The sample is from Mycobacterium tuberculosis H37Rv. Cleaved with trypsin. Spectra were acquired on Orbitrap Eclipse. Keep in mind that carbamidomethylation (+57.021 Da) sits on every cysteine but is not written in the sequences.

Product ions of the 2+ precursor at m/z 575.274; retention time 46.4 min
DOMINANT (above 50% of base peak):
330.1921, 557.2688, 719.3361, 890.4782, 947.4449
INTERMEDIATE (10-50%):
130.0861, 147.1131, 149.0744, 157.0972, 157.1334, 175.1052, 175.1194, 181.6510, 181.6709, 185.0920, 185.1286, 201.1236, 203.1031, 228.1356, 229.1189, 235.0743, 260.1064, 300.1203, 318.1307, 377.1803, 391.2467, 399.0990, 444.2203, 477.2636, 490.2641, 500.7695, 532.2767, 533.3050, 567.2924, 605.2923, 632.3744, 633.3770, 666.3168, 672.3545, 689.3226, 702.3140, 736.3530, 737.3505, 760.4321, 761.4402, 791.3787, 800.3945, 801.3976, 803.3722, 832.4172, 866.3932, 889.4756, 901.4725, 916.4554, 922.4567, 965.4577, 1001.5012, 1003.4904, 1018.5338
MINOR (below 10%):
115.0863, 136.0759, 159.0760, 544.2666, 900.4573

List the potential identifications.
{"TTDLNDLSDR": 0.99}

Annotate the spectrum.
- 947.4449: y8
- 719.3361: y6
- 175.1194: y1
- 832.4172: y7
- 318.1307: b3
- 490.2641: y4
- 605.2923: y5
- 300.1203: b3-H2O
- 377.1803: y3
- 185.0920: b2-H2O
- 203.1031: b2
- 702.3140: y6-NH3